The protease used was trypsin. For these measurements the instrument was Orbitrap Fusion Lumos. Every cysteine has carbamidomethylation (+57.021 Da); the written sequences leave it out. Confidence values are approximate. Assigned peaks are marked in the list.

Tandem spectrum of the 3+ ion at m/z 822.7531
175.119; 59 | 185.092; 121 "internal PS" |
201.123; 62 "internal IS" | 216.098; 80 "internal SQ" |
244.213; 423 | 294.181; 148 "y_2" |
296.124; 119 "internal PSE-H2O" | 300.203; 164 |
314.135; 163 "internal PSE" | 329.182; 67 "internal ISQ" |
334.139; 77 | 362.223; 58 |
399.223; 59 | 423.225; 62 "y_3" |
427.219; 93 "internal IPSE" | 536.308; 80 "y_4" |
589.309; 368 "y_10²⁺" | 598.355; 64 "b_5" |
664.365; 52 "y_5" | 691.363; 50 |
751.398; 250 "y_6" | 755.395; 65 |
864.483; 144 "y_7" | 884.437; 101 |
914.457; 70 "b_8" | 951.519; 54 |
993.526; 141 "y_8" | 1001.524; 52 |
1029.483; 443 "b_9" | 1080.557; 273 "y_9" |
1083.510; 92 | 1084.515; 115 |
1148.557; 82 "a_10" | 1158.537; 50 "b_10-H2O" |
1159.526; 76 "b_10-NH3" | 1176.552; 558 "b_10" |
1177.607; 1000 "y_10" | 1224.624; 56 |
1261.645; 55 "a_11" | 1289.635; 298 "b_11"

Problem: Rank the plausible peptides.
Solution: KIDQLNSDDFIPSEISQLEFK
ID confidence: high

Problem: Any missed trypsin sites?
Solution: 1, C-terminal to K1.

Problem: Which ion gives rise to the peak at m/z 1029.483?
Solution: m/z 1029.483 is identified as b_9, representing the first 9 residues (KIDQLNSDD), charge 1+.

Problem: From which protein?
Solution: protein disulfide-isomerase (EHI_133970, C4M1M6), residues 291 to 311.

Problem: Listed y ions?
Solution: y2, y3, y4, y5, y6, y7, y8, y9 and y10.